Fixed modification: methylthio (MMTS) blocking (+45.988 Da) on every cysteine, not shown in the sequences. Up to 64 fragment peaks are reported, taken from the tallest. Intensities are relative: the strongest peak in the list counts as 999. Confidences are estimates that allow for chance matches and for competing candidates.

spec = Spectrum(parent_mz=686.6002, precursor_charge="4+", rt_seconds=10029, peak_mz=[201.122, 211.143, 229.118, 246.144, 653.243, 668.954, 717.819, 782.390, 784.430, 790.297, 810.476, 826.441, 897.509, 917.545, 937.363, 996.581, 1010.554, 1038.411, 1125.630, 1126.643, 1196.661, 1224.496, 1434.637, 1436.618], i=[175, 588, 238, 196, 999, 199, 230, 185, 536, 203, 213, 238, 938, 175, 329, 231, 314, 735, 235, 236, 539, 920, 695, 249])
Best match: SVLLSHFLVEAIPIWTFHPMCEK
Est. probability: 0.99
Other candidates: n/a
Mods: only the fixed ones
Explained intensity: 81%
Source protein: C-4 methylsterol oxidase ERG25 (ERG25, P53045)
Residues: 104-126
Precursor neutral mass: 2742.372 Da
Residues the ladder does not order: S1-F7, P13-I14, P19-K23
Identified fragments: 201.122 int LS, 211.143 int IP, 229.118 int VE, 653.243 y5, 717.819 y11^2, 782.390 int PIWTFH, 784.430 b7, 790.297 y6, 897.509 b8, 937.363 y7, 996.581 b9, 1038.411 y8, 1125.630 b10, 1196.661 b11, 1224.496 y9, 1434.637 y11

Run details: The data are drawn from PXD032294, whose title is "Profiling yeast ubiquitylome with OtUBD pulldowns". Species of origin: Saccharomyces cerevisiae. Recorded for this sample: material: whole cell lysate, affinity pulldown eluate; medium: YPD; time: mid-exponential phase. Digest: trypsin. Instrument: Q Exactive.